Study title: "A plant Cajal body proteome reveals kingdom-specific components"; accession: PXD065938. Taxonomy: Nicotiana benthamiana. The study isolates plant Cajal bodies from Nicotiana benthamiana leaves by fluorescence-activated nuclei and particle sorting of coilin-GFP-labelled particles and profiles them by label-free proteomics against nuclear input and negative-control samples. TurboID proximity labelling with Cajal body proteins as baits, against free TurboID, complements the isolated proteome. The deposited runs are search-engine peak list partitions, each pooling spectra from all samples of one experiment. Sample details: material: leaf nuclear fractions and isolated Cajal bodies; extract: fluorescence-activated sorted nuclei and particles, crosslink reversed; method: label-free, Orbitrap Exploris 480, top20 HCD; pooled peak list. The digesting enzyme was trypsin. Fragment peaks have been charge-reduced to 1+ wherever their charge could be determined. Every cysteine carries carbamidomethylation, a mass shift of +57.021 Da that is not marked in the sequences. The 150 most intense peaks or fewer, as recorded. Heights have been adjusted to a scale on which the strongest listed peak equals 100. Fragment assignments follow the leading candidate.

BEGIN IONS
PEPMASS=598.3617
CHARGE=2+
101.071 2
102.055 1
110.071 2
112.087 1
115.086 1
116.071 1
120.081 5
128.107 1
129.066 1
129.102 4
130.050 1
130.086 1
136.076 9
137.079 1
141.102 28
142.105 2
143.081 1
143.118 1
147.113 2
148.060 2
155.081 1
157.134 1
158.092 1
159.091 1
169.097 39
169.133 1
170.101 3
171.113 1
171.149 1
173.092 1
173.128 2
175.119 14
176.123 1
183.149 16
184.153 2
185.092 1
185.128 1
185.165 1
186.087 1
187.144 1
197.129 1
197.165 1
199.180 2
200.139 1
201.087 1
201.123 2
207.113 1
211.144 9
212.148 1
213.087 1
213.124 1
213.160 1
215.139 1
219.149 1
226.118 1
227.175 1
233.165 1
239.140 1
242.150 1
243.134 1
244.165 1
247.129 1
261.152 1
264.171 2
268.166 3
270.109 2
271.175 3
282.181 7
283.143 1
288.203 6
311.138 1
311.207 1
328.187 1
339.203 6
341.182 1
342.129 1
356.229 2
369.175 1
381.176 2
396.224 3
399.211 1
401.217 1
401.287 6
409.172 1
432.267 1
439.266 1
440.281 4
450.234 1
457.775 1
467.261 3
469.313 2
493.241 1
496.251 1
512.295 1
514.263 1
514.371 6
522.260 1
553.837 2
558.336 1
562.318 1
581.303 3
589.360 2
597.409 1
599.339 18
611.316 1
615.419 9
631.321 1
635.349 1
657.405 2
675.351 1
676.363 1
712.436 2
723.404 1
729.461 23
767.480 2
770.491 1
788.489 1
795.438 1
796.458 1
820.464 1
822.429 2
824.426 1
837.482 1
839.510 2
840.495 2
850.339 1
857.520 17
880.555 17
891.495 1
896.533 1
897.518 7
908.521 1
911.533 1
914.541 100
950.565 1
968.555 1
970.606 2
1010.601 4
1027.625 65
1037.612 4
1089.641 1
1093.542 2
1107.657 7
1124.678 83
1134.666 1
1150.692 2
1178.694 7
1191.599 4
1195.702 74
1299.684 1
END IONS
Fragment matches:
175.119,y1
288.203,y2
401.287,y3
514.371,y4
615.419,y5
729.461,y6
857.520,y7
914.541,y8
457.775,y8++
1027.625,y9
1124.678,y10
169.097,b2
282.181,b3
339.203,b4
467.261,b5
581.303,b6
795.438,b8
908.521,b9
158.092,y1-NH3
271.175,y2-NH3
712.436,y6-NH3
356.229,y6-H2O++
839.510,y7-H2O
840.495,y7-NH3
896.533,y8-H2O
897.518,y8-NH3
1010.601,y9-NH3
1107.657,y10-NH3
553.837,y10-H2O++
264.171,b3-H2O
450.234,b5-NH3
891.495,b9-NH3
141.102,a2
311.207,a4
439.266,a5
589.360,prec-H2O++
143.118,int. LG-CO
171.113,int. LG
183.149,int. PL-CO
186.087,int. GQ
187.144,int. TL-CO
197.129,int. TL-H2O
199.180,int. LL-CO
211.144,int. PL
215.139,int. TL
227.175,int. LL
268.166,int. PLG
396.224,int. PLGQ
611.316,int. PLGQNT
101.071,imm Q
112.087,imm R-NH3
142.105,a2 13C
170.101,b2 13C
176.123,y1 13C
184.153,int. PL-CO 13C
212.148,int. PL 13C
Peptide candidates:
- APLGQNTLLLR (prob. 50%)
- APLGQNTILLR (prob. 50%)